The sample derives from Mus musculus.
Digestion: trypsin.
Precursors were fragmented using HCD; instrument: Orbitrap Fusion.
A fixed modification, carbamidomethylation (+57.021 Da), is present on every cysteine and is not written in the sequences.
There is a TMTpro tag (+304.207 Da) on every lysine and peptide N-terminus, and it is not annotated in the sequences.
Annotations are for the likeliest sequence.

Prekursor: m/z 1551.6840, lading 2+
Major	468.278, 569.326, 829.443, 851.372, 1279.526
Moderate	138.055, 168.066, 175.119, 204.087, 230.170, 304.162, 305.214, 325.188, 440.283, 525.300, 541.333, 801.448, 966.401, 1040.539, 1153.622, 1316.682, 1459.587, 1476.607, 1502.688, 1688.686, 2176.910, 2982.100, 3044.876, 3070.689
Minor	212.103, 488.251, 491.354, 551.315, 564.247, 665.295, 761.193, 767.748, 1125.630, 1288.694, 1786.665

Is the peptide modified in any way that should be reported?
Yes, the peptide has phosphorylation on S12.

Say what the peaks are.
mz,ion
175.119,y1
212.103,int PN
304.162,y2
305.214,whole tag
325.188,int PNL
440.283,a1
468.278,b1
488.251,int YPNL
541.333,a2
551.315,b2-H2O
564.247,y4
569.326,b2
665.295,y5
801.448,a4
829.443,b4
851.372,y6
966.401,y7
1040.539,b6
1125.630,a7
1153.622,b7
1279.526,y10
1288.694,a8
1316.682,b8
1476.607,y12-H3PO4
1502.688,prec-H3PO4^2+
1688.686,y14-H3PO4
1786.665,y14

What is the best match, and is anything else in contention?
1. YTPYPNLYPDQS[Phospho]PSEDWTMEER, probability 0.99

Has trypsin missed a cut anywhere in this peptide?
No site was missed.